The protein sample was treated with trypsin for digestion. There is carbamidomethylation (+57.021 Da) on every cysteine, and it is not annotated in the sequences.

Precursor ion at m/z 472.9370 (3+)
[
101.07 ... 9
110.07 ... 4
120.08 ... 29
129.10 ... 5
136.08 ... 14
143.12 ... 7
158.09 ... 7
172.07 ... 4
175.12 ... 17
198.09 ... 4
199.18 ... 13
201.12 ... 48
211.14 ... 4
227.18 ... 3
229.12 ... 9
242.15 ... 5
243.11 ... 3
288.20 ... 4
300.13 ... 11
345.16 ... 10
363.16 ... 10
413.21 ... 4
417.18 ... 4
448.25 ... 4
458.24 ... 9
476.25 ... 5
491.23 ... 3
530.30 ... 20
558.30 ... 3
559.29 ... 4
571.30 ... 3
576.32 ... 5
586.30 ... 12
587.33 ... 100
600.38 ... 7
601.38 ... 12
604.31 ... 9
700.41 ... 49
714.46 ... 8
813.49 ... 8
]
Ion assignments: 175.12 y1 +R; 288.20 y2 +I; 530.30 y4 +NQ; 587.33 y5 +G; 700.41 y6 +I; 813.49 y7 +I; 363.16 b3 +QSF; 491.23 b5 +AG; 604.31 b6 +I; 158.09 y1-NH3; 198.09 b2-H2O; 345.16 b3-H2O; 417.18 b4-NH3; 586.30 b6-H2O; 101.07 a1; 576.32 a6; 172.07 internal GN; 199.18 internal II-CO; 227.18 internal II; 242.15 internal QI; 300.13 internal GNQ; 413.21 internal IGNQ; 120.08 immonium F
Best match: QSFAGIIIGNQIR
Assignment confidence: 99%
Error: +0.5 ppm | Explained intensity: 70% | Bond coverage: 8 of 12 | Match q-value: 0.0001 | Order not fixed by the main ion series: Q1-F3, A4-G5, N10-Q11